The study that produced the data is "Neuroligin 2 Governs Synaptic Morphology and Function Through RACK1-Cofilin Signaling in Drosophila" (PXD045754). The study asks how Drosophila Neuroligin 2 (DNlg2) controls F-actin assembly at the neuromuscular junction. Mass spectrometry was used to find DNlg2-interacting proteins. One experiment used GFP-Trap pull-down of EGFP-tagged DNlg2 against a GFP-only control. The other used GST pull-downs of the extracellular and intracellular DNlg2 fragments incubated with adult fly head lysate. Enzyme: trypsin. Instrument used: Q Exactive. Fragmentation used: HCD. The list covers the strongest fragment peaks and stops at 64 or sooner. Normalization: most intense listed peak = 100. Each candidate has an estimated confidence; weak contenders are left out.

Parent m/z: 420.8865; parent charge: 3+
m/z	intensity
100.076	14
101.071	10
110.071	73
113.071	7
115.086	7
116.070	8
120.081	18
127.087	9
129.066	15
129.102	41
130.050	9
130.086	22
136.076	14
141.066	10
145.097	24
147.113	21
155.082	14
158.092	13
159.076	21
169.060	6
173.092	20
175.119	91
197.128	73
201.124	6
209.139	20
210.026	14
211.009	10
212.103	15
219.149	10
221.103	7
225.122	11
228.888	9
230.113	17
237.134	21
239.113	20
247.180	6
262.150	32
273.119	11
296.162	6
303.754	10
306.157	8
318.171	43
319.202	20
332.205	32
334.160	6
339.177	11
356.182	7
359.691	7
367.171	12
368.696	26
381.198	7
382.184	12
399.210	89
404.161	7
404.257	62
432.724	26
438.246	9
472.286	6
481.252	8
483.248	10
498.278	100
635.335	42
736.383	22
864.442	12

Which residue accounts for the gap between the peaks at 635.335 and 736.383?
The residue mass of threonine (T) is 101.048, which matches the gap of 101.048.

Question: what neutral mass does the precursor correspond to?
Multiplying (m/z − 1.00728) by 3 gives a neutral mass of 1259.638 Da.

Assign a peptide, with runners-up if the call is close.
[Gln->pyro-Glu]-QLATGATHVHSR
Posterior probability: 99%

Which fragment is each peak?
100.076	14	unassigned
101.071	10	immonium Q
110.071	73	immonium H
113.071	7	unassigned
115.086	7	unassigned
116.070	8	unassigned
120.081	18	unassigned
127.087	9	unassigned
129.066	15	int. GA
129.102	41	unassigned
130.050	9	unassigned
130.086	22	unassigned
136.076	14	unassigned
141.066	10	int. TG-H2O
145.097	24	int. AT-CO
147.113	21	unassigned
155.082	14	int. AT-H2O
158.092	13	y1-NH3
159.076	21	int. TG
169.060	6	unassigned
173.092	20	int. AT
175.119	91	y1
197.128	73	a2
201.124	6	unassigned
209.139	20	int. HV-CO
210.026	14	unassigned
211.009	10	unassigned
212.103	15	int. ATG-H2O
219.149	10	unassigned
221.103	7	int. TH-H2O
225.122	11	b2
228.888	9	unassigned
230.113	17	int. ATG
237.134	21	int. HV
239.113	20	int. TH
247.180	6	unassigned
262.150	32	y2
273.119	11	unassigned
296.162	6	b3
303.754	10	unassigned
306.157	8	unassigned
318.171	43	y5^2
319.202	20	unassigned
332.205	32	unassigned
334.160	6	unassigned
339.177	11	unassigned
356.182	7	unassigned
359.691	7	y6-H2O^2
367.171	12	int. GATH
368.696	26	y6^2
381.198	7	y3-H2O
382.184	12	unassigned
399.210	89	y3
404.161	7	unassigned
404.257	62	unassigned
432.724	26	y8^2
438.246	9	unassigned
472.286	6	unassigned
481.252	8	y4-NH3
483.248	10	y9^2
498.278	100	y4
635.335	42	y5
736.383	22	y6
864.442	12	y8

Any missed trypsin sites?
None were missed.